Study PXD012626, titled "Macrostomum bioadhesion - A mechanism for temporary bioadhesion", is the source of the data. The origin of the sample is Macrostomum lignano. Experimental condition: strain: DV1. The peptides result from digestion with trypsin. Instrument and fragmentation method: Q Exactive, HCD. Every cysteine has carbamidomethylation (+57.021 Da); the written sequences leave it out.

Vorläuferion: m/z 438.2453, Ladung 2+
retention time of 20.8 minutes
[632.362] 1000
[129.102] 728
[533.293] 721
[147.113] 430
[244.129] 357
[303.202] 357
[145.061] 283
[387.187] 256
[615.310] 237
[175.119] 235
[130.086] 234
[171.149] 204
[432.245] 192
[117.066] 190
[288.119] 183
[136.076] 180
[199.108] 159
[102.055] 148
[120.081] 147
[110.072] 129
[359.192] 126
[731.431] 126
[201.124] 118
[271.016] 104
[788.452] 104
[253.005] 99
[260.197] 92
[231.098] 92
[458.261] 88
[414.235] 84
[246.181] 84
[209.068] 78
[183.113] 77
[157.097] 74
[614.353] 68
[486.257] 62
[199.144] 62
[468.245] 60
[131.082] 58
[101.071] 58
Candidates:
  SGVVTEGVK (0.99)
Mods: none; Theoretical neutral mass: 874.4760 Da; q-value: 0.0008; Residues the ladder does not order: none
Matched peaks:
[632.362] 1000 y6
[129.102] 728 y1-H2O
[533.293] 721 y5
[147.113] 430 y1
[244.129] 357 b3
[303.202] 357 y3
[145.061] 283 b2
[387.187] 256 int. VTEG
[615.310] 237 ?
[175.119] 235 ?
[130.086] 234 y1-NH3
[171.149] 204 int. VV-CO
[432.245] 192 y4
[117.066] 190 a2
[288.119] 183 int. TEG
[136.076] 180 ?
[199.108] 159 ?
[102.055] 148 E immonium
[120.081] 147 ?
[110.072] 129 ?
[359.192] 126 ?
[731.431] 126 y7
[201.124] 118 int. VT
[271.016] 104 ?
[788.452] 104 y8
[253.005] 99 ?
[260.197] 92 ?
[231.098] 92 int. TE
[458.261] 88 ?
[414.235] 84 y4-H2O
[246.181] 84 y2
[209.068] 78 ?
[183.113] 77 int. VT-H2O
[157.097] 74 int. GV
[614.353] 68 y6-H2O
[486.257] 62 ?
[199.144] 62 int. VV
[468.245] 60 ?
[131.082] 58 ?
[101.071] 58 ?